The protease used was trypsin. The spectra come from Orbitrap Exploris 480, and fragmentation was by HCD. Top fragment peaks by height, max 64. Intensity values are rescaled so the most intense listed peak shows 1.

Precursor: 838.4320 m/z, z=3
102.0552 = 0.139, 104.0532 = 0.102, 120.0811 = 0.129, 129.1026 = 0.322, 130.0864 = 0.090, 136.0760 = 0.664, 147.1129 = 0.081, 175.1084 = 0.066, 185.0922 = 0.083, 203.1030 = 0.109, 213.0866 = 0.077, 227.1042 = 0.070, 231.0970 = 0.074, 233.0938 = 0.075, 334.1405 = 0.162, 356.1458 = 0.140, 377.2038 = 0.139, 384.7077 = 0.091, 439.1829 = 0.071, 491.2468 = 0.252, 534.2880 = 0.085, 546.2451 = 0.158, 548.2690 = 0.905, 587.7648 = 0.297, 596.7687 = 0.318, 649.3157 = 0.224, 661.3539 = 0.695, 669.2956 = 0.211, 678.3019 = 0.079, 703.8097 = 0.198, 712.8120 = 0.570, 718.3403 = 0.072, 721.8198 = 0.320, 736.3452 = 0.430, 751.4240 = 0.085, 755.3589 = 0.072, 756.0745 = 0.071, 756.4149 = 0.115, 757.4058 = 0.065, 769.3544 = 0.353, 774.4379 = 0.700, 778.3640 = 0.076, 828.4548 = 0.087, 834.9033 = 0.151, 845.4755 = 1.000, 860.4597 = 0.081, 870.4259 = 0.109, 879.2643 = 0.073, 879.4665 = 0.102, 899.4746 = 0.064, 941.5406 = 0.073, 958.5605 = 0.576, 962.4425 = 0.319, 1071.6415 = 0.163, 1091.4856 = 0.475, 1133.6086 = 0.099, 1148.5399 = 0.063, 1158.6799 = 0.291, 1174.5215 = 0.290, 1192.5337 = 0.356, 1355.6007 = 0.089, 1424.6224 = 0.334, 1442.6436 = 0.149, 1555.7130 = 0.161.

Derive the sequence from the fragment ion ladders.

The precursor's neutral mass is 2512.274 Da, given m/z 838.4320 and charge 3+.

y ions read from the C-terminal end; the starting point is water plus a proton (19.018):
y1 147.1129: +128.0951 = K
y3 377.2038: +230.0909 = a gap that fits E + T, or M + V (order open)
y4 491.2468: +114.0430 = N
y5 548.2690: +57.0222 = G
y6 661.3539: +113.0849 = L/I
y7 774.4379: +113.0840 = L/I
y8 845.4755: +71.0376 = A
y9 958.5605: +113.0850 = L/I
y10 1071.6415: +113.0810 = L/I
y11 1158.6799: +87.0384 = S
Taking the last y ion from MH+ leaves 1354.60 = residues not identified by this step

b ions, from the N-terminus, starting at a proton (1.007):
b 534.2880: +533.2807 = residues not identified by this step
b 649.3157: +115.0277 = D
b 736.3452: +87.0295 = S
b 962.4425: +226.0973 = a gap that fits E + P (order open)
b 1091.4856: +129.0431 = E
b 1192.5337: +101.0481 = T
b 1355.6007: +163.0670 = Y
b 1555.7130: +200.1123 = a gap that fits L/I + S, or T + V (order open)

Sequence with mass gaps: [533.2807 Da]DS[226.0973 Da]ETYSLLALLGN[230.0909 Da]K. L = Leu or Ile.

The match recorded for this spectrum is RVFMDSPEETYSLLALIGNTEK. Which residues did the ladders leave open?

Gap 533.2807 -> RVFM (533.278)
Gap 226.0973 -> PE (226.095)
Gap 230.0909 -> TE (230.090)
Total: 2512.252 Da calculated, 2512.274 Da from the precursor.

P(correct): 0.99
Assigned peaks: 845.48 y8, 548.27 y5, 774.44 y7, 661.35 y6, 136.08 immonium Y, 958.56 y9, 712.81 b12-H2O^2+, 1091.49 b9, 736.35 b6, 1192.53 b10, 769.35 b13-H2O^2+, 1424.62 b12-H2O, 129.10 y1-H2O, 721.82 b12^2+, 962.44 b8, 596.77 b10^2+, 587.76 b10-H2O^2+, 1158.68 y11, 1174.52 b10-H2O, 491.25 y4, 649.32 b5, 669.30 b11-H2O^2+, 1071.64 y10, 1555.71 b13, 546.25 b9^2+, 834.90 b14^2+, 356.15 internal PEE, 102.06 immonium E, 377.20 y3, 120.08 b2-NH3^2+, 870.43 b15^2+, 203.10 internal ET-CO, 104.05 immonium M, 130.09 y1-NH3, 1355.60 b11, 828.45 y8-NH3, 534.29 b4, 185.09 internal SP, 147.11 y1, 678.30 b11^2+, 213.09 internal ET-H2O, 778.36 b13^2+, 231.10 internal ET, 941.54 y9-NH3, 718.34 b6-H2O, 227.10 internal PE, 757.41 y7-NH3